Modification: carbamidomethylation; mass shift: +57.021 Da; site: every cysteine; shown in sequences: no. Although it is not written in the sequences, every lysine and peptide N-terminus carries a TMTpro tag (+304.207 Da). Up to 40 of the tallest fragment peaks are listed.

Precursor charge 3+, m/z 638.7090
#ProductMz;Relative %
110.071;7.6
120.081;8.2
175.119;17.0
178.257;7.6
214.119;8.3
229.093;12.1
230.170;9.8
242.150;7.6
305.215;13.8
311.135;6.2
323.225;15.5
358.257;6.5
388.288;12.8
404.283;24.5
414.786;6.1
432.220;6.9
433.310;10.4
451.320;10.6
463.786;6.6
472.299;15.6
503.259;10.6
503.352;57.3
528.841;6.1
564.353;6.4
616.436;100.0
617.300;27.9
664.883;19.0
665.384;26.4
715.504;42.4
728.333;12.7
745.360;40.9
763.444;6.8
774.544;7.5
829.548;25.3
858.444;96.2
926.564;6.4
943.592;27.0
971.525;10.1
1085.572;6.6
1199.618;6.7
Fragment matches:
| m/z | ion |
|---|---|
| 175.119 | y_1+ |
| 214.119 | internal VN |
| 229.093 | internal NN |
| 242.150 | internal LQ |
| 305.215 | tag ion |
| 404.283 | b_1+ |
| 432.220 | y_3+ |
| 503.259 | y_4+ |
| 503.352 | b_2+ |
| 616.436 | b_3+ |
| 617.300 | y_5+ |
| 715.504 | b_4+ |
| 728.333 | y_6-NH3+ |
| 745.360 | y_6+ |
| 829.548 | b_5+ |
| 858.444 | y_7+ |
| 926.564 | b_6-NH3+ |
| 943.592 | b_6+ |
| 971.525 | y_8+ |
| 1085.572 | y_9+ |
| 1199.618 | y_10+ |
Match: VVLVNNILQNAQER
Probability correct: 99%
Next best: none close
PTMs: only the fixed ones | Elemental formula: C77[13C]7H145N23[15N]2O25 | Calculated mass: 1913.1019 Da | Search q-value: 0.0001 | Protein match: SNARE-associated protein Snapin (Snapin, Q9Z266) | Protein positions: 92-105 | Taxon: Mus musculus | Precursor neutral mass: 1913.105 Da | Order taken from the database: Q12-E13

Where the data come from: In terms of species, the sample is from Mus musculus. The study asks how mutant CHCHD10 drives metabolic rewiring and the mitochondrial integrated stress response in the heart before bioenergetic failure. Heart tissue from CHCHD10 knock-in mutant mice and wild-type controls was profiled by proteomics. Sample conditions: material: heart. The protease here was trypsin. Tandem mass spectra were obtained on Orbitrap Fusion Lumos by means of HCD fragmentation.